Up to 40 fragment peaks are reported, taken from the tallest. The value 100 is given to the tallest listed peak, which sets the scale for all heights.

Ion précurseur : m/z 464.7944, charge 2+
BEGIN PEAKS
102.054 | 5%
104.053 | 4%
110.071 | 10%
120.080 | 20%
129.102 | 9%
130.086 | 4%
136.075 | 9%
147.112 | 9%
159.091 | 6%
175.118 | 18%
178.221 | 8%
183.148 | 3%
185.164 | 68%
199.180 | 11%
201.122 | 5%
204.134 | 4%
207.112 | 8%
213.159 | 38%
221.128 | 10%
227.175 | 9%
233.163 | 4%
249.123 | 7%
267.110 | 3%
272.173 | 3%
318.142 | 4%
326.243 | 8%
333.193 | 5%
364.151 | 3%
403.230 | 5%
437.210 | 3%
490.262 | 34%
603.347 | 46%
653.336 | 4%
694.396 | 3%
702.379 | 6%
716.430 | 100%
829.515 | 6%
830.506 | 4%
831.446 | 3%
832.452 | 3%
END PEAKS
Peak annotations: 175.118 is y1 +R, 403.230 is y3 +LD, 490.262 is y4 +S, 603.347 is y5 +L, 716.430 is y6 +I, 829.515 is y7 +I, 213.159 is b2 +VI, 326.243 is b3 +I, 185.164 is a2, 199.180 is II-CO internal, 201.122 is LS internal, 227.175 is II internal
Assignment: VIILSLDR, high
Molecular formula: C42H77N11O12
Theoretical neutral mass: 927.5753 Da
Precursor mass error: -1.2 ppm
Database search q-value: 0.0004
Protein match: Eukaryotic translation initiation factor 4 gamma 2 (EIF4G2, P78344)
Order not shown by the fragments: L6-D7

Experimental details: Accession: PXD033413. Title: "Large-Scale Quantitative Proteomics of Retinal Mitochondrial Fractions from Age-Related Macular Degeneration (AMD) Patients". Derived from Homo sapiens. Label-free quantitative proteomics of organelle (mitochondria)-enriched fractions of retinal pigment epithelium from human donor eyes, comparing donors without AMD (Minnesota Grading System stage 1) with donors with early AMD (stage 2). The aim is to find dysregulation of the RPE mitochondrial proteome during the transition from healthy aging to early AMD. Experimental condition: material: retinal pigment epithelium, organelle-enriched fraction; clinical group: early AMD (Minnesota Grading System stage 2). Peptides were generated by digestion with trypsin. Acquired on Orbitrap Fusion Lumos.